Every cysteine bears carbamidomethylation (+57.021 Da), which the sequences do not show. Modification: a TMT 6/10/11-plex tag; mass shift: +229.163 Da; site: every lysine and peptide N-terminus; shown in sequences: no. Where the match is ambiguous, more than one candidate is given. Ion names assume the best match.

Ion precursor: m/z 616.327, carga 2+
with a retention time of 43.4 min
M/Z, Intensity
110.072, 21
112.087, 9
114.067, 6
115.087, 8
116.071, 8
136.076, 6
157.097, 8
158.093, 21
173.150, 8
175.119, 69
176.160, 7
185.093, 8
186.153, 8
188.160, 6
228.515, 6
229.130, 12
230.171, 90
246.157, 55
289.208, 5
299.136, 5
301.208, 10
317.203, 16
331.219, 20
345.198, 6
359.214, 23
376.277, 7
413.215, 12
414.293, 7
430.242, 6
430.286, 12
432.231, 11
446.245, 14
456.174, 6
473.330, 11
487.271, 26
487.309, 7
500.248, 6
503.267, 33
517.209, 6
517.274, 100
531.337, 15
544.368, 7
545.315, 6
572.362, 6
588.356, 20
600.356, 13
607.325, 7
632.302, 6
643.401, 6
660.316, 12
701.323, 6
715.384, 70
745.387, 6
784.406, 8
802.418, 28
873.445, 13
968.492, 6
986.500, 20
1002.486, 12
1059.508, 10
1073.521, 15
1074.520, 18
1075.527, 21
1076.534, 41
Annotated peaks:
175.119: y1
246.157: y2
430.242: y4
517.274: y5
632.302: y6
745.387: y7
873.445: y8
359.214: b1
487.271: b2
600.356: b3
715.384: b4
802.418: b5
986.500: b7
158.093: y1-17
229.130: y2-17
413.215: y4-17
500.248: y5-17
784.406: b5-18
968.492: b7-18
331.219: a1
572.362: a3
607.325: prec-18^2
157.097: int(SP-28)
185.093: int(SP)
112.087: imm. R-17
230.171: intact tag
Candidate sequences:
1. EQLDSPSAR, probability 0.99
PTMs: only the fixed ones | Chemical formula: C48[13C]4H87N14[15N]O19 | Explained intensity: 60% | Bonds covered: 7 of 8 | From protein: DNA-directed RNA polymerase I subunit RPA190 (RPA190, P10964) | Protein's organism: Saccharomyces cerevisiae | Stretches of unproven order: P6-S7

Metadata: Taxonomy: Saccharomyces cerevisiae. The study asks which nuclear proteins change in abundance in the earliest stages of replicative aging in budding yeast. Nuclei from young daughter cells (about 0-2 generations) and moderately aged mother cells (about 6-7 generations) from mini-chemostat aging devices were compared by TMT proteomics, with 5 biological replicates per group multiplexed together. Nuclei isolated with a kit, bead-beaten in urea buffer, reduced, alkylated, methanol/chloroform precipitated, trypsin digested, C18 desalted, TMT labelled and pooled; nano C18 LC, 2 h gradient, Q Exactive HF-X, HCD MS2. Experimental condition: strain: BY4743 (diploid); material: isolated nuclei. enzyme=trypsin.